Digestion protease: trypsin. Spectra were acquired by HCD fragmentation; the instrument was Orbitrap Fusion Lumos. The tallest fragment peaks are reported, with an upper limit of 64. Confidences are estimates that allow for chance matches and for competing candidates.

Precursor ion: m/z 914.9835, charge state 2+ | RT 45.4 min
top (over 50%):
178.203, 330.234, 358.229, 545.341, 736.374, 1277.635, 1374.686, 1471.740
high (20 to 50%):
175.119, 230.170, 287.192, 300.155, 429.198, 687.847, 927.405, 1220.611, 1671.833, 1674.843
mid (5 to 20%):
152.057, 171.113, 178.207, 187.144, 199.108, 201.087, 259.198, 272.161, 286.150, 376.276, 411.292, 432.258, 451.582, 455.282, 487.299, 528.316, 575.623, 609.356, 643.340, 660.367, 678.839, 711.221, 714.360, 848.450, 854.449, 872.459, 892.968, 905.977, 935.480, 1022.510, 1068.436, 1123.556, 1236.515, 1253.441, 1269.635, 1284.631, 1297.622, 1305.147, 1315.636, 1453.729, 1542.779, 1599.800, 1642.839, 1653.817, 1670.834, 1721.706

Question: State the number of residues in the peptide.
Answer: Number of residues: 17.

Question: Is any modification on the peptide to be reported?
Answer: Yes, the following: a TMT 6/10/11-plex tag on the N-terminus.

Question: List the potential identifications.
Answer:
1. (+229.16)-GAPPGPTSSTSDLSGIR: confident, 99%

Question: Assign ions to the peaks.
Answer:
175.119,y(1)
432.258,y(4)
545.341,y(5)
660.367,y(6)
848.450,y(8)
935.480,y(9)
1022.510,y(10)
1123.556,y(11)
1220.611,y(12)
1277.635,y(13)
1374.686,y(14)
687.847,y(14)²⁺
1471.740,y(15)
736.374,y(15)²⁺
1542.779,y(16)
287.192,b(1)
358.229,b(2)
455.282,b(3)
609.356,b(5)
1284.631,b(12)
528.316,y(5)-NH3
643.340,y(6)-NH3
678.839,y(14)-H2O²⁺
1453.729,y(15)-H2O
259.198,a(1)
330.234,a(2)
905.977,precursor-H2O²⁺
171.113,GI internal
199.108,PT internal
230.170,whole tag

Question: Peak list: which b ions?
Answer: b1, b2, b3, b5 and b12.